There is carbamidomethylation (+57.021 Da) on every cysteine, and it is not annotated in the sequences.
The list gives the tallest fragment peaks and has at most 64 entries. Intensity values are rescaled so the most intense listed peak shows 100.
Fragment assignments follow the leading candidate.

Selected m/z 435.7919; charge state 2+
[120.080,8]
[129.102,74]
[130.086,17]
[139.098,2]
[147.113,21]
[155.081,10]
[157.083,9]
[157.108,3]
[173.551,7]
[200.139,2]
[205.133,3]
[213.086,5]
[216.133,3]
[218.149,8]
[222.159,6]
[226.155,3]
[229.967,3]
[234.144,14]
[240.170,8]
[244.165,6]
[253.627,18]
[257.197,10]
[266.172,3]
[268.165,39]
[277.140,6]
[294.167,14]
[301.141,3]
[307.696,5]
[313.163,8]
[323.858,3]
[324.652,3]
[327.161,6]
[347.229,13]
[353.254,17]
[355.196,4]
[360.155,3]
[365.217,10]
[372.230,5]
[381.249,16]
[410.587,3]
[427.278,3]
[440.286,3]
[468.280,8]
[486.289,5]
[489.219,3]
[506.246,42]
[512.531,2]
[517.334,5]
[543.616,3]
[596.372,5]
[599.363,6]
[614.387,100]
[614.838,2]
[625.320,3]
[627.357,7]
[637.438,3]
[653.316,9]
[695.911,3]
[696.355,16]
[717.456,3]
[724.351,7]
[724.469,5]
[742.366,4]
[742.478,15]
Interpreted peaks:
  147.113 y1 +K
  234.144 y2 +S
  347.229 y3 +L
  517.334 y5 +GI
  614.387 y6 +P
  307.696 y6^2
  742.478 y7 +K
  257.197 b2 +KK
  637.438 b6
  724.469 b7 +S
  129.102 y1-H2O
  130.086 y1-NH3
  216.133 y2-H2O
  596.372 y6-H2O
  240.170 b2-NH3
  427.278 parent-NH3^2
  268.165 int. PGI
  381.249 int. PGIL
  468.280 int. PGILS
Likeliest peptide: KKPGILSK
P(correct): 0.99
Runners-up: none
Mods: none
Monoisotopic mass: 869.5698 Da
Cleavages seen: 6 of 7
Neutral mass: 869.569 Da
Residues whose order the peaks leave open: G4-I5

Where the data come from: The protease used was trypsin. The experiment used Orbitrap Fusion as its mass spectrometer.